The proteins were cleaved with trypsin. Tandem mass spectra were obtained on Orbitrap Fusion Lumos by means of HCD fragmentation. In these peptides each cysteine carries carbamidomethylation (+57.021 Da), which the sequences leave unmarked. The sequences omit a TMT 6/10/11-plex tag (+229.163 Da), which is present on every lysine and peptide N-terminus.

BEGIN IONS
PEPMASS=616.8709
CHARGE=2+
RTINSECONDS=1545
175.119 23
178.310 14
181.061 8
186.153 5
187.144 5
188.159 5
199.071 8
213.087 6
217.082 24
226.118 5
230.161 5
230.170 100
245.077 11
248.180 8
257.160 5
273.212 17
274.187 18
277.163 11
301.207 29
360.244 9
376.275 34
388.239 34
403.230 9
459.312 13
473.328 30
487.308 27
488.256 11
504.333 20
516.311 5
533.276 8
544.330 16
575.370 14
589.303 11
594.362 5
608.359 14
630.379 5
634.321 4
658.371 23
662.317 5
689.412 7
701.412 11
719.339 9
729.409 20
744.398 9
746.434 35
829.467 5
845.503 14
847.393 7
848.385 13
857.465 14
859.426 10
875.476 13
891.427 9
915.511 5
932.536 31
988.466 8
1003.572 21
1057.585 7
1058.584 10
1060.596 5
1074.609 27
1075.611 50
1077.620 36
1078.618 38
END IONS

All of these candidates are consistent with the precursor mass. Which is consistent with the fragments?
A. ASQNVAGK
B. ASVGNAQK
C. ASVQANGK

Option B, ASVGNAQK. Matches (b and y ions) = 8 for A, 14 for B and 8 for C.

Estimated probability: 0.99
Fragment annotation:
- 230.170: intact tag
- 273.212: a1+
- 301.207: b1+
- 360.244: a2+
- 376.275: y1+
- 388.239: b2+
- 459.312: a3+
- 487.308: b3+
- 504.333: y2+
- 544.330: b4+
- 575.370: y3+
- 608.359: p-NH3++
- 630.379: a5+
- 658.371: b5+
- 689.412: y4+
- 701.412: a6+
- 729.409: b6+
- 746.434: y5+
- 829.467: a7+
- 845.503: y6+
- 857.465: b7+
- 915.511: y7-NH3+
- 932.536: y7+